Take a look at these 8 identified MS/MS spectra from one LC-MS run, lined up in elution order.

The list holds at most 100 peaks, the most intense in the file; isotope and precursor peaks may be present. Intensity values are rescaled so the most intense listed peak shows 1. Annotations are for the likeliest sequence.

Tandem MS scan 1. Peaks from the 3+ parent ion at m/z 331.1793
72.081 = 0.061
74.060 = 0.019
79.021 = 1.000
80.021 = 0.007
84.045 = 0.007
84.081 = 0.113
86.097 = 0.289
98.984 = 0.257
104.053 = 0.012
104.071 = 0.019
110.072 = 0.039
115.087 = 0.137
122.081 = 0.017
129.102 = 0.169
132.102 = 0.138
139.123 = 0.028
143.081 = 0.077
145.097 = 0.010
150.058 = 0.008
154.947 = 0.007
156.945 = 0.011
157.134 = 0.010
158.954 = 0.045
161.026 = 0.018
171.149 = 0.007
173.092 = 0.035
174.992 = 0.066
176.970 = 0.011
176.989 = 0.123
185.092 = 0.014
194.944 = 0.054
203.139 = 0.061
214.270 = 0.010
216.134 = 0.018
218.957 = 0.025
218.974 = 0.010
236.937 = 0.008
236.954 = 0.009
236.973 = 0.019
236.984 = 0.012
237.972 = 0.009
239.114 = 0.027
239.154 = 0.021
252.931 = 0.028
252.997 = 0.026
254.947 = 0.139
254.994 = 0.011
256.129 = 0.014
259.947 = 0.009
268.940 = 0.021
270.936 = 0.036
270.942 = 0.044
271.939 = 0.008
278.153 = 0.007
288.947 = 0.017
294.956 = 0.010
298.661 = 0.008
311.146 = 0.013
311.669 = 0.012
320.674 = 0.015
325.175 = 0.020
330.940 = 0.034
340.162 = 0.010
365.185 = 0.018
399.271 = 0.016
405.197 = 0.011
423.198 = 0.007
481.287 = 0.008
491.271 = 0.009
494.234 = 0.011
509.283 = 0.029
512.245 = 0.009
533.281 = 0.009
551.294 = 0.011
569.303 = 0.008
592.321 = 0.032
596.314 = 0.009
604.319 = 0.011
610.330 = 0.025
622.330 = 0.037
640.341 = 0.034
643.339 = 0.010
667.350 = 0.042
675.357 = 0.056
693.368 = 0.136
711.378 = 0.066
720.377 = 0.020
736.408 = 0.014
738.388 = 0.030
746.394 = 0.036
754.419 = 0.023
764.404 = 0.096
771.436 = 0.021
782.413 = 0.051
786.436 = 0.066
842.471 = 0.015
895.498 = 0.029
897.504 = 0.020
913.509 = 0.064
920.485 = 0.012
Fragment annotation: 150.058 y1, 278.153 y2, 365.185 y3, 920.485 y8, 143.081 b2, 842.471 b8, 256.129 b5-NH3^2, 115.087 a2, 325.175 precursor-H2O^3, 72.081 immonium V, 84.045 immonium E-H2O, 84.081 immonium K-NH3, 104.053 immonium M
Sequences that fit: {"AAKEQVSKM": "good, 90%"}
Error: -0.8 ppm
Share of listed intensity explained: 11%

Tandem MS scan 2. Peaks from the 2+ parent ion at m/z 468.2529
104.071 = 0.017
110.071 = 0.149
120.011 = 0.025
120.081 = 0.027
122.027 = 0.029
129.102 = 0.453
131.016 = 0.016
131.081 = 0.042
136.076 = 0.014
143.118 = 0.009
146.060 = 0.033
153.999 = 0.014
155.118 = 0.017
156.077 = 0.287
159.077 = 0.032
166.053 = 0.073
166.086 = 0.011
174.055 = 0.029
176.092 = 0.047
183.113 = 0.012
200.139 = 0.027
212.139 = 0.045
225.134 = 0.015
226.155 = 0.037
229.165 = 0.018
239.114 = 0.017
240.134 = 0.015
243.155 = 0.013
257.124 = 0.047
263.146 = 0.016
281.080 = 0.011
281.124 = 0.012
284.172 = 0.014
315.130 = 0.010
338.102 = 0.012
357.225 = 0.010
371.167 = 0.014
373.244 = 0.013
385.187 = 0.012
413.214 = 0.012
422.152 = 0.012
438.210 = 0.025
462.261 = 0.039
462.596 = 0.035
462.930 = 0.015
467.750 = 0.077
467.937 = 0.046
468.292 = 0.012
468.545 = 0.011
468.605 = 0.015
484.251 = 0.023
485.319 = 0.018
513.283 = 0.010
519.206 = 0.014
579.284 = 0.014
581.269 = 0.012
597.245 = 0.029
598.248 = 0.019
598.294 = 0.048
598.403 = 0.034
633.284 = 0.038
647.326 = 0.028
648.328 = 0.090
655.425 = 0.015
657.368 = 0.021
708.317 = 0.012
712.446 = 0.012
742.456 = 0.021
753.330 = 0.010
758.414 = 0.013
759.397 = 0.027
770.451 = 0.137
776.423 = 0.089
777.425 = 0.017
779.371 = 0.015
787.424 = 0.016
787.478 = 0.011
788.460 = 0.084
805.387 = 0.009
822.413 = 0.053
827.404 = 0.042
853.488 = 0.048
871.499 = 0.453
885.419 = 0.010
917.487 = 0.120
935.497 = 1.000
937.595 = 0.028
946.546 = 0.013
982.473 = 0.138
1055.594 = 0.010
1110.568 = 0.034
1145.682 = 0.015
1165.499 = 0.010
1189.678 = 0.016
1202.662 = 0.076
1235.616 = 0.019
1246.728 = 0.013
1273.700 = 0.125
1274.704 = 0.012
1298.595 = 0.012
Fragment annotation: 166.053 y1, 281.080 y2, 338.102 y3, 579.284 y5, 822.413 y7, 357.225 b3, 485.319 b4, 598.403 b5, 655.425 b6, 770.451 b7, 758.414 y7-CH4SO, 805.387 y7-NH3, 183.113 b2-H2O, 742.456 a7, 935.497 precursor
Sequences that fit: {"ISRKLGDM(ox)": "good, 90%"}
Error: +0.7 ppm
Share of listed intensity explained: 28%

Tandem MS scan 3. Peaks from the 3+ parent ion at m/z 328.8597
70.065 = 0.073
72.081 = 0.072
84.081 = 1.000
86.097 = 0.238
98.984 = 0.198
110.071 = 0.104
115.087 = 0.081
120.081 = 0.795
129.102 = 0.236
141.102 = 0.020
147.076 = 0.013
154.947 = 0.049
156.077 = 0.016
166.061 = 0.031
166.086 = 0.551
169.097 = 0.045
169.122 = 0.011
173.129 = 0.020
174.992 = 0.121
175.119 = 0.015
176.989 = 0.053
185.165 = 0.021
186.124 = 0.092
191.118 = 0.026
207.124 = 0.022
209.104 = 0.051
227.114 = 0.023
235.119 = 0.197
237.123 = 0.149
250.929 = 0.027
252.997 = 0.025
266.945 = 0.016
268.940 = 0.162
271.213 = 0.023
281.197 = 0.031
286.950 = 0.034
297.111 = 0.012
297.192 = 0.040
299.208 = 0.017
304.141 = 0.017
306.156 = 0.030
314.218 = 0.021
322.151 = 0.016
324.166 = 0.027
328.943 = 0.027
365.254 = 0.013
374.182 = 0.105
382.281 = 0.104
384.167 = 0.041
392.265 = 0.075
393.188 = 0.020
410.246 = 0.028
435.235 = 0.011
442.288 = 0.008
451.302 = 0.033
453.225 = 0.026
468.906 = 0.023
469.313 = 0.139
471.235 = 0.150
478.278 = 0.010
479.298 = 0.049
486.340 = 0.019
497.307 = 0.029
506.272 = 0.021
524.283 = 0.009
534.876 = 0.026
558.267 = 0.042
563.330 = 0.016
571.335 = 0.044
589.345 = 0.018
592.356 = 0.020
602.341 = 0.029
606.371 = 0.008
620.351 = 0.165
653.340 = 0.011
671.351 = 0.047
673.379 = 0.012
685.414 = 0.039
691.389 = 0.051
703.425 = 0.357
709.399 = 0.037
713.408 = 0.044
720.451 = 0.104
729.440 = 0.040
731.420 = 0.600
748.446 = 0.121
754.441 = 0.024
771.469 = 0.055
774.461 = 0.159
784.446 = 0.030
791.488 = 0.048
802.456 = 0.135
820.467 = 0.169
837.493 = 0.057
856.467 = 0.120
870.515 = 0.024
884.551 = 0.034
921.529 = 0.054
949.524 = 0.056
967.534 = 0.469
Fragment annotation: 166.086 y1, 237.123 y2, 374.182 y3, 471.235 y4, 558.267 y5, 671.351 y6, 856.467 y8, 186.124 b2, 314.218 b3, 748.446 b7, 410.246 b8^2, 453.225 y4-H2O, 653.340 y6-H2O, 169.097 b2-NH3, 297.192 b3-NH3, 497.307 b5-NH3, 731.420 b7-NH3, 802.456 b8-NH3, 720.451 a7, 299.208 internal-GKL, 304.141 internal-SPH-H2O, 306.156 internal-PHA, 322.151 internal-SPH, 393.188 internal-SPHA, 435.235 internal-LSPH, 70.065 immonium P, 84.081 immonium K-NH3, 86.097 immonium L/I, 110.071 immonium H, 120.081 immonium F
Sequences that fit: {"KGKLSPHAF": "firm, 99%"}
Error: +2.0 ppm
Share of listed intensity explained: 52%

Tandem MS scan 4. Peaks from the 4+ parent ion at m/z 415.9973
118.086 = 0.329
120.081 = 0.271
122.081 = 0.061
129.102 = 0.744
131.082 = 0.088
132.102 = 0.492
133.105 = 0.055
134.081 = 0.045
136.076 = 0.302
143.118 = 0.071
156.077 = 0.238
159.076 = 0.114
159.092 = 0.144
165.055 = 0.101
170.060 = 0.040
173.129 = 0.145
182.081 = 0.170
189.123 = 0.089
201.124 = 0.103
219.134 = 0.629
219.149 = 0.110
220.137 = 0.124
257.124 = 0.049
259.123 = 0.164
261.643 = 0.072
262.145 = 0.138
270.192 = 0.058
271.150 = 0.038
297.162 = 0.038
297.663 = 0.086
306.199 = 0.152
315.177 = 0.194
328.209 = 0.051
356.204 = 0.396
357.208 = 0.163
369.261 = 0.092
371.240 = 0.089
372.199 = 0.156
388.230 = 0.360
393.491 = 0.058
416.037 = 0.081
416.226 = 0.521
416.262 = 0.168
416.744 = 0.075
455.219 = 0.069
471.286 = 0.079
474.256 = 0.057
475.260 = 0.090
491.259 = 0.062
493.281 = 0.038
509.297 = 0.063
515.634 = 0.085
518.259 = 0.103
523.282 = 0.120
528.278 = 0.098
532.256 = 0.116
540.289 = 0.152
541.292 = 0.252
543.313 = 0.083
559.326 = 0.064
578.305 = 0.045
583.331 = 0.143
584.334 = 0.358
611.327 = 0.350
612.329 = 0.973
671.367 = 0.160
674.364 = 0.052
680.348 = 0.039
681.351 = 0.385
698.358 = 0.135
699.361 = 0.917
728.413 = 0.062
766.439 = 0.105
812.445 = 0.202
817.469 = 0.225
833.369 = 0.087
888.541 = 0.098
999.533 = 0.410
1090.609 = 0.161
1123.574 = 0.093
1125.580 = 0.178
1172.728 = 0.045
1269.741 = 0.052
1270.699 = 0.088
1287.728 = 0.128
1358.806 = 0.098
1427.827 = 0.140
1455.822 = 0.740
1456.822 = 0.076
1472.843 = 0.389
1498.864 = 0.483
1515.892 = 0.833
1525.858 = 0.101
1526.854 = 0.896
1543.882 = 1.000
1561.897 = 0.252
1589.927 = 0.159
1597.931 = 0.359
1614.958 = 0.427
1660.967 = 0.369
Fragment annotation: 118.086 y1, 189.123 y2, 1589.927 y13, 817.469 b7, 1172.728 b10, 1358.806 b11, 1472.843 b12, 1543.882 b13, 728.413 y6-NH3, 1515.892 y12-NH3, 120.081 b3-H2O^2, 1455.822 b12-NH3, 1526.854 b13-NH3, 1660.967 precursor, 159.092 immonium W, 1456.822 b12-NH3 13C
Sequences that fit: {"AGKKRFEVKKWNAV": "firm, 99%"}
Error: +1.7 ppm
Share of listed intensity explained: 27%

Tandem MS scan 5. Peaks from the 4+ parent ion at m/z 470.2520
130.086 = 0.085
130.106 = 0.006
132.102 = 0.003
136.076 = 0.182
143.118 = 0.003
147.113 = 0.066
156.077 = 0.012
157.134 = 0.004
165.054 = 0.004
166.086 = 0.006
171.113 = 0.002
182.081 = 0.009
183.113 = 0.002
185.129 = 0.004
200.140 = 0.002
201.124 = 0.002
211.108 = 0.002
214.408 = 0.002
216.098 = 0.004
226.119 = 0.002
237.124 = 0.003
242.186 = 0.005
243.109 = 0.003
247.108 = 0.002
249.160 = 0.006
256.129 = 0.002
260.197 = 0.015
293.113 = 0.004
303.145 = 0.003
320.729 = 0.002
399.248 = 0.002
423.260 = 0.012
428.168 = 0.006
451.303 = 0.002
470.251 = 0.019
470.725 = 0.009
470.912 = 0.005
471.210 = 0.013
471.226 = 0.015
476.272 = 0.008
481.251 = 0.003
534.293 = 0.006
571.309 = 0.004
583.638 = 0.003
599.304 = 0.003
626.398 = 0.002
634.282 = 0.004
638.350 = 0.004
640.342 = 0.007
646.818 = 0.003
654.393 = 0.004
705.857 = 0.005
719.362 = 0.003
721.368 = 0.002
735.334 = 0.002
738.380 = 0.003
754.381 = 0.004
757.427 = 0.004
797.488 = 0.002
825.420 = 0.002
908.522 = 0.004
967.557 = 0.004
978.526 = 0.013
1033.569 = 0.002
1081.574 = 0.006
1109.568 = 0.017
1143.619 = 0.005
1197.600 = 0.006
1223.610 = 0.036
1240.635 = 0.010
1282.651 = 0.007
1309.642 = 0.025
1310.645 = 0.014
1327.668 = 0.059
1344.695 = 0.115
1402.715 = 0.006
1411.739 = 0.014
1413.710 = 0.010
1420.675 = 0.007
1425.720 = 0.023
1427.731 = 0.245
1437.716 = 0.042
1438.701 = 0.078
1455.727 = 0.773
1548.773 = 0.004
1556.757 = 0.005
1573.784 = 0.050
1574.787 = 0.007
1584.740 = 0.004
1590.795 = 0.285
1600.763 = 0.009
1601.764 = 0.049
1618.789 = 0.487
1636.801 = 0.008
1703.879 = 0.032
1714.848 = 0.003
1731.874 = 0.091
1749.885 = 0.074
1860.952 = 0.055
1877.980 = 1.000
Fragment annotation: 147.113 y1, 260.197 y2, 423.260 y3, 638.350 y5, 1402.715 y11, 476.272 b3, 908.522 b6, 1240.635 b9, 1327.668 b10, 1455.727 b11, 1618.789 b12, 1731.874 b13, 130.086 y1-NH3, 242.186 y2-H2O, 534.293 y4-NH3, 303.145 b2-NH3, 978.526 b7-NH3, 1109.568 b8-NH3, 1223.610 b9-NH3, 1437.716 b11-H2O, 1438.701 b11-NH3, 719.362 b11-H2O^2, 1601.764 b12-NH3, 1714.848 b13-NH3, 1427.731 a11, 1590.795 a12, 1703.879 a13, 470.251 precursor^4, 1877.980 precursor, 216.098 internal-SQ, 136.076 immonium Y
Sequences that fit: {"YRRLYRSMNSQYLK": "good, 90%"}
Error: +3.1 ppm
Share of listed intensity explained: 85%

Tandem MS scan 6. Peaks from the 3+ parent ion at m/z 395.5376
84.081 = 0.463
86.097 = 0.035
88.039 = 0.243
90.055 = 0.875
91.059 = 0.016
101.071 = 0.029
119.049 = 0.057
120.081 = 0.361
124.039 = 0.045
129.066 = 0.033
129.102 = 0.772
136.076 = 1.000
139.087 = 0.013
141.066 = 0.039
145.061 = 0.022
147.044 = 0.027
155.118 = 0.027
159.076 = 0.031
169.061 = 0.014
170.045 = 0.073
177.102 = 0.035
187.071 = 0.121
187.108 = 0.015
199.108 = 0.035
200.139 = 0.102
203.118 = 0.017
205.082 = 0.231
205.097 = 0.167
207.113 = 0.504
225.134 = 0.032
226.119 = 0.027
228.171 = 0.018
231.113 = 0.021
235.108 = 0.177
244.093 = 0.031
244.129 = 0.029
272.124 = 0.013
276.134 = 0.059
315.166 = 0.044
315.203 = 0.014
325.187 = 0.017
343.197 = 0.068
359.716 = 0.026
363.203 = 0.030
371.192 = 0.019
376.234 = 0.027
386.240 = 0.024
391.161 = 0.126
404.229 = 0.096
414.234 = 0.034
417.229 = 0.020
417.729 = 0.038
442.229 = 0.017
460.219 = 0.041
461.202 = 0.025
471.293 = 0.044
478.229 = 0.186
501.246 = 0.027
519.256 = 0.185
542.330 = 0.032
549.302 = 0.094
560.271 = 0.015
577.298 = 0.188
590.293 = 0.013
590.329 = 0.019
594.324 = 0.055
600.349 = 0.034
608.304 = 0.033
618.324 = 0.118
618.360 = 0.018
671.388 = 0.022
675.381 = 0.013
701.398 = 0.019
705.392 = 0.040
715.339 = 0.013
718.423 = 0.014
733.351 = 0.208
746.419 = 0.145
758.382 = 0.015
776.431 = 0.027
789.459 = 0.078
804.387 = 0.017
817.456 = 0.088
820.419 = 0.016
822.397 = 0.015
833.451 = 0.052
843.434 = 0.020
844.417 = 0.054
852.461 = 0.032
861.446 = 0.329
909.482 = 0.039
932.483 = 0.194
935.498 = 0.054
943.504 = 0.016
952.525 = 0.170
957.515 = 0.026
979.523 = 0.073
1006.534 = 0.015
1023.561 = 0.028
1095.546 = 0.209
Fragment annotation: 90.055 y1, 205.082 y2, 608.304 y6, 822.397 y8, 235.108 b2, 363.203 b3, 478.229 b4, 577.298 b5, 705.392 b6, 852.461 b7, 909.482 b8, 1095.546 b10, 187.071 y2-H2O, 590.293 y6-H2O, 804.387 y8-H2O, 932.483 y9-H2O, 460.219 b4-H2O, 461.202 b4-NH3, 560.271 b5-NH3, 417.729 b7-H2O^2, 207.113 a2, 549.302 a5, 101.071 internal-GA-CO, 129.066 internal-GA, 177.102 internal-FG-CO, 200.139 internal-AK, 205.097 internal-FG, 228.171 internal-VK, 244.093 internal-GAD, 244.129 internal-KD, 276.134 internal-FGA, 315.166 internal-AKD, 343.197 internal-KDV, 391.161 internal-FGAD, 404.229 internal-KFGA, 414.234 internal-AKDV, 471.293 internal-KDVK, 84.081 immonium K-NH3, 88.039 immonium D, 120.081 immonium F, 136.076 immonium Y, 91.059 y1 13C
Sequences that fit: {"YAKDVKFGADA": "firm, 99%"}
Error: +3.1 ppm
Share of listed intensity explained: 64%

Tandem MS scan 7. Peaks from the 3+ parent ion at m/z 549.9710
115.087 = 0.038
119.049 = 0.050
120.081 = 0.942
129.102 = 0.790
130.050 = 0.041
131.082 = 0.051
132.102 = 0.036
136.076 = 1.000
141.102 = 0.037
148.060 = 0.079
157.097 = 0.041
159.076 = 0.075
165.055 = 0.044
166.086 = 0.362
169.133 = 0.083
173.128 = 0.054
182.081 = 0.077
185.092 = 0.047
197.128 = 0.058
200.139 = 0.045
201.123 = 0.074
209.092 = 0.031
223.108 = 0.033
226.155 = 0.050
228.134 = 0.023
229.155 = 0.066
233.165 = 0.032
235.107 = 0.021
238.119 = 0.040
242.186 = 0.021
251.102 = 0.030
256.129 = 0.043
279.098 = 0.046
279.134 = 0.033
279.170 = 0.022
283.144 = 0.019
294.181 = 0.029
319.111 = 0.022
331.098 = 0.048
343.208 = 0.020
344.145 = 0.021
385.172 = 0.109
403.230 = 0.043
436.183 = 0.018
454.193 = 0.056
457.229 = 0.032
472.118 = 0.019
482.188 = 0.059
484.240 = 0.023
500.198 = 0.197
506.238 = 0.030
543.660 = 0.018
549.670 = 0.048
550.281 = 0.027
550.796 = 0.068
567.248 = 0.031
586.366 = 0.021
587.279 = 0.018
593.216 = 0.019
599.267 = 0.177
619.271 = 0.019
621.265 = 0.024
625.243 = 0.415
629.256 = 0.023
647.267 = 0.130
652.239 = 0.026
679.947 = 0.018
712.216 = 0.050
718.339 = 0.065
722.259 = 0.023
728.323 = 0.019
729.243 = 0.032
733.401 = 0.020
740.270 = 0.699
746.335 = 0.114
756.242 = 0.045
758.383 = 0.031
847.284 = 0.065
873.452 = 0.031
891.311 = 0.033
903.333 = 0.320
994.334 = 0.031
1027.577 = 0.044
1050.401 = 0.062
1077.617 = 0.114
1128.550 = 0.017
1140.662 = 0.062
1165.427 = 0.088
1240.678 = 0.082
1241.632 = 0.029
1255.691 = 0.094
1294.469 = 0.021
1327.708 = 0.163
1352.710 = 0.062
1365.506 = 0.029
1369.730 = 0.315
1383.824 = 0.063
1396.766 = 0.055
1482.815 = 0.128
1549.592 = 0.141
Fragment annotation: 166.086 y1, 279.170 y2, 242.186 b2, 1027.577 b9, 1140.662 b10, 1255.691 b11, 1369.730 b12, 1482.815 b13, 718.339 y6-H2O, 1352.710 b12-NH3, 733.401 b13-NH3^2, 344.145 internal-DID, 457.229 internal-DIDL, 120.081 immonium F
Sequences that fit: {"KIKGKEDIDLDNLF": "good, 90%"}
Error: +2.0 ppm
Share of listed intensity explained: 23%

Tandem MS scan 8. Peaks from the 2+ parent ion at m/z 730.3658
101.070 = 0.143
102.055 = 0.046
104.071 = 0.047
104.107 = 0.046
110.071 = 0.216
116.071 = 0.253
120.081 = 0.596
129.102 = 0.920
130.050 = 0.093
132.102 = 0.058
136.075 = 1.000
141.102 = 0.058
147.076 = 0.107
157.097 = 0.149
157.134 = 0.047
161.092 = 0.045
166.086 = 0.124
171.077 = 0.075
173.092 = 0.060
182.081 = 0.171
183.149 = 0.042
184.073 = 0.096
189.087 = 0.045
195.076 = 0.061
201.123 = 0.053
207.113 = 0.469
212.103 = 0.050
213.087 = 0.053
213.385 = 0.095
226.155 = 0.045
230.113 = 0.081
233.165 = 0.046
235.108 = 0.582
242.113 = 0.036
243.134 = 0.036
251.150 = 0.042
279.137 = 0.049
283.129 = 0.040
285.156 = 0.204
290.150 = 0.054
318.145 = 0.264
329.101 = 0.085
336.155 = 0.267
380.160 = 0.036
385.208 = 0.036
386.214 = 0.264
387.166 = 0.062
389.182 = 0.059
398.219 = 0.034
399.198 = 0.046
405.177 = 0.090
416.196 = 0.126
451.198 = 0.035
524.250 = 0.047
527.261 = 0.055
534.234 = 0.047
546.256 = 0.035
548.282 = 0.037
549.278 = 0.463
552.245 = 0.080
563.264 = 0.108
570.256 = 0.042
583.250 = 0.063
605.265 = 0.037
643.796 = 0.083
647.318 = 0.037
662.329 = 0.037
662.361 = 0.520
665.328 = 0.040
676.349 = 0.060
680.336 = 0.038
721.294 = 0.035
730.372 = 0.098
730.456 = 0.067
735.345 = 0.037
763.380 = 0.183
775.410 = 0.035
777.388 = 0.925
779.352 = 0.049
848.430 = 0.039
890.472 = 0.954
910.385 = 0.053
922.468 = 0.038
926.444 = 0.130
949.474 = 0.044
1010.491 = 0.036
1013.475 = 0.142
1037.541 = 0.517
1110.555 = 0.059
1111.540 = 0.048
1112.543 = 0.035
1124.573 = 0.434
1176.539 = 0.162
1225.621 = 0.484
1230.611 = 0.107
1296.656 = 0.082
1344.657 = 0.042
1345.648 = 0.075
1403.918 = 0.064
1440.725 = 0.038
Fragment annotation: 116.071 y1, 230.113 y2, 386.214 y3, 549.278 y4, 662.361 y5, 777.388 y6, 890.472 y7, 1037.541 y8, 1124.573 y9, 1225.621 y10, 1296.656 y11, 235.108 b2, 336.155 b3, 570.256 b5, 1230.611 b10, 1344.657 b11, 212.103 y2-H2O, 213.087 y2-NH3, 318.145 b3-H2O, 405.177 b4-H2O, 552.245 b5-H2O, 665.328 b6-H2O, 207.113 a2, 161.092 internal-TS-CO, 171.077 internal-TS-H2O, 173.092 internal-AT, 189.087 internal-TS, 548.282 internal-DLYR, 120.081 immonium F, 136.075 immonium Y
Sequences that fit: {"YATSFLDLYRNP": "firm, 99%"}
Error: +1.9 ppm
Share of listed intensity explained: 61%

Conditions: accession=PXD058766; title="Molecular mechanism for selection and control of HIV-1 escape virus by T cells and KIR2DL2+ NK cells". Species listed for the study: Homo sapiens and Human immunodeficiency virus 1. Conditions of this sample: strain: CD4.221-C*12:02; material: B lymphoblastoid cells; treatment: HIV-1 NL4-3 PolV472A infection; genotype: virus Pol V472A mutant; time: 3 days post infection; extract: HLA class I peptides (W6/32 immunoprecipitation); fraction: even fraction pool. Protease treatment was omitted before the peptides were measured. The data come from Q Exactive HF.